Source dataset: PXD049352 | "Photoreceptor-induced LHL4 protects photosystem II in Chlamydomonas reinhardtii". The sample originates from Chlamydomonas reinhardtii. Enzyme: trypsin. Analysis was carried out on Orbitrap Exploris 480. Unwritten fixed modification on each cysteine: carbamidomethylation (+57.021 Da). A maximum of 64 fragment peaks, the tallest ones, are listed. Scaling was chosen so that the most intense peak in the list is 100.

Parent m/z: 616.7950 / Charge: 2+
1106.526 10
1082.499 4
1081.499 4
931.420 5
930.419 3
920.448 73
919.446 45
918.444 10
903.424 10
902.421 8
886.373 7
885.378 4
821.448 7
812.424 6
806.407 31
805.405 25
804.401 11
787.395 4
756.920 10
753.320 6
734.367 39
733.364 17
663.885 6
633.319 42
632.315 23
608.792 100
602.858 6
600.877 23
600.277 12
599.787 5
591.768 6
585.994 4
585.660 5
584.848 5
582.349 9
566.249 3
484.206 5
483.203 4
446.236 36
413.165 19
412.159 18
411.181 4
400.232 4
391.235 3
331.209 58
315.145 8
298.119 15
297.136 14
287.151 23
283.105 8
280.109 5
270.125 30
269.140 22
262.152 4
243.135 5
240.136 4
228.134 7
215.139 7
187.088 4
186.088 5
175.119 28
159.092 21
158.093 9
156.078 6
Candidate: QWNATWDGVR, 0.99
Precursor mass error: +1.6 ppm
Bond coverage: 7 of 9
Order not shown by the fragments: Q1-W2, G8-V9
Marked peaks:
175.119  y1+
331.209  y3+
446.236  y4+
632.315  y5+
733.364  y6+
804.401  y7+
918.444  y8+
315.145  b2+
158.093  y1-NH3+
297.136  b2-H2O+
298.119  b2-NH3+
411.181  b3-H2O+
412.159  b3-NH3+
483.203  b4-NH3+
287.151  a2+
159.092  imm W